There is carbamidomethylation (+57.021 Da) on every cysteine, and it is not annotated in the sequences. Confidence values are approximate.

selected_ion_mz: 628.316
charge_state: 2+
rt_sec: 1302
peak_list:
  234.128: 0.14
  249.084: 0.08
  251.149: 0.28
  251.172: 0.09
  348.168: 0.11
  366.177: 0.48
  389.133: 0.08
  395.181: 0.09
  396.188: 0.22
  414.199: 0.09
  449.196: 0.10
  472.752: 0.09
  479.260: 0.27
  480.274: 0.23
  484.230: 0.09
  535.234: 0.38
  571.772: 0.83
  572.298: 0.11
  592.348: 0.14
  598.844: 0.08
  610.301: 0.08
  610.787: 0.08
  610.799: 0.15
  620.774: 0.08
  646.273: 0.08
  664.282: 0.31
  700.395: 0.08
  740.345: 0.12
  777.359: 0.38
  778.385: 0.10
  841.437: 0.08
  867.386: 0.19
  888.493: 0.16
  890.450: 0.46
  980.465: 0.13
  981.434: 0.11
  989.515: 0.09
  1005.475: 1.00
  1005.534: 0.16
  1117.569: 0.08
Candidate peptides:
- LHDLIESGDEK, confident
Elemental formula: C53H86N14O21
Monoisotopic mass: 1254.6092 Da
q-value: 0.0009
Observed mass: 1254.617 Da
Order not shown by the fragments: S7-D9, E10-K11
Fragment matches: b2 (251.149) | b3-H2O (348.168) | b3 (366.177) | ESGD internal (389.133) | b4 (479.260) | y5 (535.234) | y10++ (571.772) | b5 (592.348) | y6-H2O (646.273) | y6 (664.282) | y7 (777.359) | y8 (890.450) | b9 (980.465) | y9 (1005.475)

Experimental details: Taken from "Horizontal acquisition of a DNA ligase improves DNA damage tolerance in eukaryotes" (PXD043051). The sample was obtained from Adineta vaga. Experimental condition: material: whole animal soluble protein extract. Protein cleavage by trypsin. Which instrument? timsTOF Pro.